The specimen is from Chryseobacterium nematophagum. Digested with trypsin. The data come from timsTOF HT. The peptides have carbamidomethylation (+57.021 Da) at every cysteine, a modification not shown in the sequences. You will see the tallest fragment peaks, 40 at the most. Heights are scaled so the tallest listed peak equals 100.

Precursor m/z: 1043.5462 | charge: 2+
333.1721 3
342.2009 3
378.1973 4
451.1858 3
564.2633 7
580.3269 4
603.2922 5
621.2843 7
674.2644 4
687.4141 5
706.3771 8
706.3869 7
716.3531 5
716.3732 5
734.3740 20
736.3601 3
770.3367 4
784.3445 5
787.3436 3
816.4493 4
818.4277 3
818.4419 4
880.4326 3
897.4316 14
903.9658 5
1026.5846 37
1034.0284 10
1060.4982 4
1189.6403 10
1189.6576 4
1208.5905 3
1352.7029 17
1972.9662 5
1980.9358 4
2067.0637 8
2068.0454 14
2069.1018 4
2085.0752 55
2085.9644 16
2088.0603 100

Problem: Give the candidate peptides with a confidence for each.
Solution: {"IYTADGIYYPLELQLEGK": "99%"}

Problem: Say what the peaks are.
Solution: y3 (333.1721); b3 (378.1973); b5 (564.2633); b6 (621.2843); y6 (687.4141); a7 (706.3771); b7-H2O (716.3531); b7 (734.3740); y7 (816.4493); b8 (897.4316); y9 (1026.5846); b9 (1060.4982); y10 (1189.6403); y11 (1352.7029); y17 (1972.9662)

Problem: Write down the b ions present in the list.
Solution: b3, b5, b6, b7, b8 and b9.